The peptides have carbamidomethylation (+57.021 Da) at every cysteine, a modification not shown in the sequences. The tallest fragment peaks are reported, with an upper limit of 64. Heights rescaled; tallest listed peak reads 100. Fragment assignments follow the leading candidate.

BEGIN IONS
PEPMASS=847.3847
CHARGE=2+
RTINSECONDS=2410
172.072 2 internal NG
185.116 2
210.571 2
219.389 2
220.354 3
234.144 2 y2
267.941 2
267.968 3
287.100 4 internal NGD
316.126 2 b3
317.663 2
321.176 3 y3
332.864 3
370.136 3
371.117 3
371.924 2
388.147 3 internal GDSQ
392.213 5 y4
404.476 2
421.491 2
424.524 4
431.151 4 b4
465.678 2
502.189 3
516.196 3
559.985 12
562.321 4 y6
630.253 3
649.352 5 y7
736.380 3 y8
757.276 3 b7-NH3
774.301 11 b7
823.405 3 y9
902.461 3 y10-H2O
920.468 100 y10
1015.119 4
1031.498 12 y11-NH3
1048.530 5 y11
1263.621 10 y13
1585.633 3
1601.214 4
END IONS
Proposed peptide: (+43.01)-TNGDSQQPSSSGLASSK
Assignment confidence: 99%
Modifications: carbamylation on the N-terminus
Intensity explained: 73%
Source protein: Nuclear pore complex protein Nup50 (NUP50, Q9UKX7)
Location: 133-149
Taxon: Homo sapiens
Measured neutral mass: 1692.755 Da
Stretches of unproven order: T1-G3, S5-Q6, G12-L13, S16-K17

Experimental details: The sample material stems from Homo sapiens. The sample: strain: NB4; material: cells; medium: RPMI-1640; method: label-free nanoLC-MS/MS, Q Exactive, Top10 HCD. Digestion enzyme: trypsin. Peptide fragmentation: HCD.